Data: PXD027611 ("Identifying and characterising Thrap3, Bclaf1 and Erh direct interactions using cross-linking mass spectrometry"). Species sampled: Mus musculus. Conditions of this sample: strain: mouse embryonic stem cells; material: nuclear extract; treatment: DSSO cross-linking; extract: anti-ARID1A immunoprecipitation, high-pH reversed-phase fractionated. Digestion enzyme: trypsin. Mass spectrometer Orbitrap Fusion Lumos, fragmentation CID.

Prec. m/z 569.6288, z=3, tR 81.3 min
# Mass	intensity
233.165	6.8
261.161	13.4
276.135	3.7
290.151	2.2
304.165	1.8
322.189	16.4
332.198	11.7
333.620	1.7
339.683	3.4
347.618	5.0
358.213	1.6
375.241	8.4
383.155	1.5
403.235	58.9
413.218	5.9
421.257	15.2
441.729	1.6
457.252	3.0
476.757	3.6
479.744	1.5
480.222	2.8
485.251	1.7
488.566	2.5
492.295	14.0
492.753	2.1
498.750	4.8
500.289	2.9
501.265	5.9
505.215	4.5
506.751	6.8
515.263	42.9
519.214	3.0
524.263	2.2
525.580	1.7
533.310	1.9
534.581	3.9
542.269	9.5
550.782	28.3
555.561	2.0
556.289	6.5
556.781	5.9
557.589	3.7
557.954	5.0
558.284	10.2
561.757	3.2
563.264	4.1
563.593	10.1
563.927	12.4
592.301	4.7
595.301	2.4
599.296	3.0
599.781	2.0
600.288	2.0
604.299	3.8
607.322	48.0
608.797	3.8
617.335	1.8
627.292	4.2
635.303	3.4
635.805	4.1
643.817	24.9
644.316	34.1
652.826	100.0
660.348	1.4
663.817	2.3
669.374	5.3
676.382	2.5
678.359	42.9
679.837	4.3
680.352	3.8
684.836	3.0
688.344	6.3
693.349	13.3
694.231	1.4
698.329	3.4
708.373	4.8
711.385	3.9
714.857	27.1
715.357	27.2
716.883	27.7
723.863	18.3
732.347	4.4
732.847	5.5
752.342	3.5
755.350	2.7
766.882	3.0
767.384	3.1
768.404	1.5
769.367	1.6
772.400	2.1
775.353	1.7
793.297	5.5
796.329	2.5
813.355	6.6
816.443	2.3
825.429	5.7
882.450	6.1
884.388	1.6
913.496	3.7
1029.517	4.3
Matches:
  FLAAPPNGNFADAVFR [secure, 99%]
Modified residues: none; Molecular formula: C80H115N21O21; Precursor mass error: +4.1 ppm; Cleavages seen: 12 of 15; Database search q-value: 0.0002; Protein match: DnaJ heat shock protein family (Hsp40) member C13 (Dnajc13, D4AFX7); Residues: 361-376; Neutral mass: 1705.865 Da
Ion assignments:
- a2, 233.165
- b2, 261.161
- y5++, 304.165
- y2, 322.189
- b3, 332.198
- y6++, 339.683
- a4, 375.241
- b4, 403.235
- y7++, 413.218
- y3, 421.257
- PPNGN internal, 480.222
- y4, 492.295
- y9++, 498.750
- b5, 500.289
- y11++, 604.299
- y5, 607.322
- PPNGNF internal, 627.292
- y12-H2O++, 643.817
- y12-NH3++, 644.316
- y12++, 652.826
- y6-H2O, 660.348
- y6, 678.359
- y13-NH3++, 679.837
- y13++, 688.344
- b7, 711.385
- y14-H2O++, 714.857
- y14-H2O++ isotope, 715.357
- y14++, 723.863
- b8, 768.404
- y7, 825.429
- b9, 882.450
- b10, 1029.517